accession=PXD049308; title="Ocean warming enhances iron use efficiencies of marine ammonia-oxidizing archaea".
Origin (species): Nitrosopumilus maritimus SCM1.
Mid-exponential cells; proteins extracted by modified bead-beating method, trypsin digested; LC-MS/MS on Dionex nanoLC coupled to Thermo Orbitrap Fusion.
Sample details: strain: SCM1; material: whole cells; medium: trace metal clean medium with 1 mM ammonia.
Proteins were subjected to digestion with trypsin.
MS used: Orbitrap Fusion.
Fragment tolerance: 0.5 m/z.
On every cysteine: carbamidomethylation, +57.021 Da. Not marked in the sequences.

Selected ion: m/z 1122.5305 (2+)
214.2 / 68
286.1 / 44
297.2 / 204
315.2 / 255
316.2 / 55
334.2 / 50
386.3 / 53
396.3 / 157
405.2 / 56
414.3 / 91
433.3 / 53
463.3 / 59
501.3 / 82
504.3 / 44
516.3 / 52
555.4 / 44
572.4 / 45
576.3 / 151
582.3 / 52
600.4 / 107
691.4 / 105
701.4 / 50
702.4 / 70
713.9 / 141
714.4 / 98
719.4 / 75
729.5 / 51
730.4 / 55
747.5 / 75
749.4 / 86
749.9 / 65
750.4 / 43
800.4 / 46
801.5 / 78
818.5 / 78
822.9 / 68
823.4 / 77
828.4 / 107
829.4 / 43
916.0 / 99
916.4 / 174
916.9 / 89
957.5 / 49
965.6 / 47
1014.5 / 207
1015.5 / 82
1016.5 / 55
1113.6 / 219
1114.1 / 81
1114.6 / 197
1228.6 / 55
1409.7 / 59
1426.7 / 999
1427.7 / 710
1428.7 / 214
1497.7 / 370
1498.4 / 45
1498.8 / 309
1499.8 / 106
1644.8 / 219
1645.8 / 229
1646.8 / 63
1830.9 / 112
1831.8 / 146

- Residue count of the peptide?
  Its length is 19 residues.

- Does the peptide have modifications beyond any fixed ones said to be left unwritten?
  None to report.

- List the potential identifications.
  VNTVWFAPTDVGEHDIQCR
Estimated confidence: 0.99
Lower-ranked matches: none

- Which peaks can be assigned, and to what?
  463.3  y3 +QCR
576.3  y4 +I
691.4  y5 +D
828.4  y6 +H
957.5  y7 +E
1014.5  y8 +G
1228.6  y10 +DV
1426.7  y12 +PT
713.9  y12 2+
1497.7  y13 +A
749.4  y13 2+
1644.8  y14 +F
822.9  y14 2+
1830.9  y15 +W
916.0  y15 2+
965.6  y16 2+ +V
214.2  b2 +VN
315.2  b3 +T
414.3  b4 +V
600.4  b5 +W
747.5  b6 +F
818.5  b7 +A
1409.7  y12-NH3
297.2  b3-H2O
396.3  b4-H2O
582.3  b5-H2O
729.5  b6-H2O
730.4  b6-NH3
800.4  b7-H2O
801.5  b7-NH3
386.3  a4
572.4  a5
719.4  a6
829.4  y6 iso1
1015.5  y8 iso1
1427.7  y12 iso1
1645.8  y14 iso1
1831.8  y15 iso1